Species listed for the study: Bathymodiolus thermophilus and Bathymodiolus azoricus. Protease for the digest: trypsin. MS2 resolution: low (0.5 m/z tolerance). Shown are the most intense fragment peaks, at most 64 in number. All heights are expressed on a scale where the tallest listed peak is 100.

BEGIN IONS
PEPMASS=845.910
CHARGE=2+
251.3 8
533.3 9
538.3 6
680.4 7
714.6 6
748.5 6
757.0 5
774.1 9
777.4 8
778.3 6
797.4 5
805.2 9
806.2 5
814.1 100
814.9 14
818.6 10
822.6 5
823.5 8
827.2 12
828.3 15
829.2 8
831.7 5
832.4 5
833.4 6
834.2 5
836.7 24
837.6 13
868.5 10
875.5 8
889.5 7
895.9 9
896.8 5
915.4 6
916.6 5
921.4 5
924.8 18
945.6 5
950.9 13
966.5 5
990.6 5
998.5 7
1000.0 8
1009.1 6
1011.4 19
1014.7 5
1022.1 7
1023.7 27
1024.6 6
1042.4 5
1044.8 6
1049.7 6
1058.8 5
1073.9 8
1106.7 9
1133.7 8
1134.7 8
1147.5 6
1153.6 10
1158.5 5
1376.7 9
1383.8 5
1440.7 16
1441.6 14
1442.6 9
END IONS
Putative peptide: HLGDDVNM(+15.99)LFSLADK
ID confidence: high
Lower-ranked matches: none in contention
Modified residues: oxidation on M8 | Elemental formula: C73H115N19O25S | Matched intensity: 21% | Order taken from the database: V6-L9, S11-K15
Peak labels:
b2 251.3
y5 533.3
b5 538.3
y6 680.4
y14 2+ 777.4
parent-H2O 2+ 836.7
b9 1011.4
y10 1153.6
b10 1158.5
y12 1383.8
y13 1440.7
y13 isotope 1441.6